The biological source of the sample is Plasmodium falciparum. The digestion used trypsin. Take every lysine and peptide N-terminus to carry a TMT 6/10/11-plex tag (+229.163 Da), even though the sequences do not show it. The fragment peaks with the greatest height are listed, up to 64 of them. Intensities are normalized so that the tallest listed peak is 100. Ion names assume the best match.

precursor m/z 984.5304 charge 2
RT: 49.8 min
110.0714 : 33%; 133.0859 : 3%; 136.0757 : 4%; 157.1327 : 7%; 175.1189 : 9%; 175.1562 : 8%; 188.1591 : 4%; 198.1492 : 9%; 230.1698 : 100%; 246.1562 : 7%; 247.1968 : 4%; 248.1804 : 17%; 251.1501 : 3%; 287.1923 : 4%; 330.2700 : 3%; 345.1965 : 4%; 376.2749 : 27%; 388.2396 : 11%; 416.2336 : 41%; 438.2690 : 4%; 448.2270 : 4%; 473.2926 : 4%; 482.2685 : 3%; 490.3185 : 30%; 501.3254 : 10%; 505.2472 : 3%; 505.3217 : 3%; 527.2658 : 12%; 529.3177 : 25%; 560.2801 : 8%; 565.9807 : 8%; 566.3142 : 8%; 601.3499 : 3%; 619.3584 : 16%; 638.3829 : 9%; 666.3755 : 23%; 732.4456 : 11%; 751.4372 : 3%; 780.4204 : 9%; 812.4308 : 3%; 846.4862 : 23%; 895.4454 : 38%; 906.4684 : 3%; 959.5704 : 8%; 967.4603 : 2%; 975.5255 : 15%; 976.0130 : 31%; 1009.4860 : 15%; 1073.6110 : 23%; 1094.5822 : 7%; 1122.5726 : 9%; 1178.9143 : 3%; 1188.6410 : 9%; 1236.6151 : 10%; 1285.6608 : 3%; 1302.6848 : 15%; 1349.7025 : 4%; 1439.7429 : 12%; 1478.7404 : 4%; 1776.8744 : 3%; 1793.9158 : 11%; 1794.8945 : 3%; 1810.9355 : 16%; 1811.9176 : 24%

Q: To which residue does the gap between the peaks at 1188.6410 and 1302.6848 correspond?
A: The spacing comes out at 114.0438. That corresponds to asparagine (N), residue mass 114.0429.

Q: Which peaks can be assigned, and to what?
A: 110.0714 is imm. H | 230.1698 is whole tag | 251.1501 is internal LH | 287.1923 is b1 | 376.2749 is y1 | 388.2396 is a2 | 416.2336 is b2 | 448.2270 is b6 2+ | 473.2926 is y2-NH3 | 490.3185 is y2 | 501.3254 is a3 | 505.2472 is b7 2+ | 529.3177 is b3 | 601.3499 is y3-H2O | 619.3584 is y3 | 638.3829 is a4 | 666.3755 is b4 | 732.4456 is y4 | 780.4204 is b5 | 846.4862 is y5 | 895.4454 is b6 | 959.5704 is y6 | 975.5255 is prec-H2O 2+ | 976.0130 is prec-NH3 2+ | 1009.4860 is b7 | 1073.6110 is y7 | 1094.5822 is a8 | 1122.5726 is b8 | 1188.6410 is y8 | 1236.6151 is b9 | 1285.6608 is y9-NH3 | 1302.6848 is y9 | 1349.7025 is b10 | 1439.7429 is y10 | 1478.7404 is b11

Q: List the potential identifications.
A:
* GELHNDNINLENK 99%